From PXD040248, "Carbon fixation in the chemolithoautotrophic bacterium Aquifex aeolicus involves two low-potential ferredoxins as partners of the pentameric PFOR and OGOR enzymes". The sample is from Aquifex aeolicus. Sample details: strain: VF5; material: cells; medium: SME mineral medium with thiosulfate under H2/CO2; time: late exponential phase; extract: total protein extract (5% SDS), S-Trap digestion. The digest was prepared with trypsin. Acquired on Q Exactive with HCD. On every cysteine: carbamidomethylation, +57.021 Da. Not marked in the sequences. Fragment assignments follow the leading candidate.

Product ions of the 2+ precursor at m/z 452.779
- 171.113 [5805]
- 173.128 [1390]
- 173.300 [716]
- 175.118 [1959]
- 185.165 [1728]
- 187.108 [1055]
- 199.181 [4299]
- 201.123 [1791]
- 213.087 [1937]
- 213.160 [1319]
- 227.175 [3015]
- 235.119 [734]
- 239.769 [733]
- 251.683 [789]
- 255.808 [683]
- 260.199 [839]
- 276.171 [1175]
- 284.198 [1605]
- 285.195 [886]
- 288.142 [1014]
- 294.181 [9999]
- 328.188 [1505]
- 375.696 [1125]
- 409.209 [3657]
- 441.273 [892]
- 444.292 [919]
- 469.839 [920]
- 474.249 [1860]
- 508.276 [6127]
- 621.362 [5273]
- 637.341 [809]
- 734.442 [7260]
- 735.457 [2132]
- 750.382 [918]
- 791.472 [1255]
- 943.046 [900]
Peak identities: 294.181 is y2 +FK | 409.209 is y3 +D | 508.276 is y4 +V | 621.362 is y5 +L | 734.442 is y6 +L | 171.113 is b2 +GI | 284.198 is b3 +L | 276.171 is y2-H2O | 185.165 is int. LV-CO | 199.181 is int. IL-CO | 213.160 is int. LV | 227.175 is int. IL | 328.188 is int. LVD | 441.273 is int. LLVD
Candidates: {"GILLVDFK": "firm"}
Mods: none; Monoisotopic mass: 903.5430 Da; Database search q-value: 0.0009; Taxon: Aquifex aeolicus; Neutral mass: 903.543 Da